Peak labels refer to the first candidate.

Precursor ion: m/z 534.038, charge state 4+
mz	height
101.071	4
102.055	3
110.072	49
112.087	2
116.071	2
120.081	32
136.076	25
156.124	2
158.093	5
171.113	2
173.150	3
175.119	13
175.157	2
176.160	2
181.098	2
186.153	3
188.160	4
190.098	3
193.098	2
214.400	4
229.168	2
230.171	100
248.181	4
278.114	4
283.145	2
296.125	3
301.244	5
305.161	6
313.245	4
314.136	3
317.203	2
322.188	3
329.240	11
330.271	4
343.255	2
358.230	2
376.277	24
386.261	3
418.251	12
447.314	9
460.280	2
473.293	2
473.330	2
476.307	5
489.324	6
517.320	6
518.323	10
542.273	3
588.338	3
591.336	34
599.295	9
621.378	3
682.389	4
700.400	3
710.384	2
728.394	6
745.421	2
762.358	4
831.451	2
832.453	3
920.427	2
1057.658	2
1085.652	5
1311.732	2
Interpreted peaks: imm. Q at 101.071, imm. H at 110.072, imm. R-17 at 112.087, imm. F at 120.081, imm. Y at 136.076, y1-17 at 158.093, y1 at 175.119, cleaved tag at 230.171, internal YGG at 278.114, a1 at 301.244, y2-17 at 305.161, y2 at 322.188, b1 at 329.240, b2 at 476.307, y4 at 542.273, b3 at 591.336, y5 at 599.295, a4 at 700.400, b4-18 at 710.384, b4 at 728.394, y6 at 762.358, y8 at 920.427, a5 at 1057.658, b5 at 1085.652
Plausible peptides:
  (+229.16)-VFDHK(+229.16)QGTYGGYFR (99%)
Mods: a TMT 6/10/11-plex tag on the N-terminus and a TMT 6/10/11-plex tag on K5
Elemental formula: C94[13C]8H147N23[15N]2O25
Calculated mass: 2132.1209 Da
Explained intensity: 68%
Cleavages seen: 11 of 13
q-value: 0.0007

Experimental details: Organism(s): Homo sapiens. Sample details: strain: iPSC line with NKX2-1 GFP and SFTPC tdTomato reporters; material: iPSC-derived alveolar epithelial type 2 cells; genotype: doxycycline-inducible KRAS G12D in AAVS1; extract: whole proteome; tmt mix: doxycycline vs vehicle. Proteolytic enzyme: trypsin. Spectra from Q Exactive HF-X. The software merged each recognised isotope cluster into one peak at charge 1.